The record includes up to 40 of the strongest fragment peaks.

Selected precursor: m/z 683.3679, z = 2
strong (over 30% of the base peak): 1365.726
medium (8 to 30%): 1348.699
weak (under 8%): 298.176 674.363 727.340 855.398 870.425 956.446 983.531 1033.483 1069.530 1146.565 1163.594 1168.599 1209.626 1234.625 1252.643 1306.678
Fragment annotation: 983.531 = y8 | 1209.626 = y10 | 1163.594 = b9 | 1234.625 = b10 | 870.425 = b7-NH3 | 1033.483 = b8-NH3 | 1146.565 = b9-NH3 | 674.363 = parent-H2O^2 | 1365.726 = parent
Proposed sequence: RPENRSFYLAL
How sure: 0.90
Runners-up: n/a
PTMs: none; Molecular formula: C62H96N18O17; Monoisotopic mass: 1364.7201 Da; Precursor error: +0.9 ppm; Intensity explained: 73%; Bond coverage: 4 of 10; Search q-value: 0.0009; Taxon: Homo sapiens; Residues whose order the peaks leave open: P2-E3, N4-L9

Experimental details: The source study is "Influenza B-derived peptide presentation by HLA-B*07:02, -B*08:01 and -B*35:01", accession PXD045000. The biological material was derived from Homo sapiens. Sample details: strain: C1R.B*07:02; material: B-lymphoblastoid cells; genotype: transfected with HLA-B*07:02; treatment: uninfected; extract: HLA class I peptides immunopurified with W6/32 antibody; fraction: pool 6. The peptides went into the measurement without being digested by a protease. The experiment used Q Exactive as its mass spectrometer.